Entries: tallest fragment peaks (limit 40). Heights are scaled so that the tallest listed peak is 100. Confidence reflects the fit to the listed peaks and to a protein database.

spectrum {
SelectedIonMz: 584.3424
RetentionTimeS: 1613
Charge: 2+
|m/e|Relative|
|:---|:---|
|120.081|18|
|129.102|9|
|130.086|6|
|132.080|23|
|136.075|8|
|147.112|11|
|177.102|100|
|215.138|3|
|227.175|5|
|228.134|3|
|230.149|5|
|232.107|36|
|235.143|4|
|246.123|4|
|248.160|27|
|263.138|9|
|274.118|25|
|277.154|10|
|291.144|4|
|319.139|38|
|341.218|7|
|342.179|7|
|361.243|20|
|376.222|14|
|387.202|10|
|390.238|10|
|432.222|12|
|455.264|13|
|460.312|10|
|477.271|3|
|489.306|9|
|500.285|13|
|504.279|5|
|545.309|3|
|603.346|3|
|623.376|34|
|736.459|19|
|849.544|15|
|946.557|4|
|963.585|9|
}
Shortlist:
1) [Carbamidomethyl]-FNLIYVITK: highly likely, 90%
Modifications: carbamidomethylation on the N-terminus
Error: +0.3 ppm
Explained intensity: 76%
Precursor neutral mass: 1166.670 Da
Residues whose order the peaks leave open: none
Peak annotations:
mz,ion
120.081,Imm-F
129.102,y1-H2O
130.086,y1-NH3
136.075,Imm-Y
147.112,y1
177.102,a1
215.138,internal-IT
227.175,internal-LI
228.134,internal-NL
230.149,y2-H2O
235.143,internal-YV-CO
248.160,y2
263.138,internal-YV
277.154,internal-IY
291.144,a2
319.139,b2
341.218,internal-NLI
361.243,y3
376.222,internal-IYV
390.238,internal-LIY
432.222,b3
460.312,y4
477.271,internal-YVIT
489.306,internal-LIYV
504.279,internal-NLIY
545.309,b4
623.376,y5
736.459,y6
849.544,y7
946.557,y8-NH3
963.585,y8

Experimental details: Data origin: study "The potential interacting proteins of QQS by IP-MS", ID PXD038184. Derived from Arabidopsis thaliana. The study looks for proteins that interact with QQS during Arabidopsis pollen development. Anther proteins from wild type and from plants overexpressing tagged QQS (35S:QQS-Flag or 35S:QQS-GFP) at flower stages 12-15 were immunoprecipitated with anti-Flag or GFP-Trap beads and analysed by mass spectrometry. Conditions of this sample: material: anthers; time: flower stage 12-15; extract: immunoprecipitate. The protease used was trypsin. MS2 spectra: HCD, acquired on LTQ.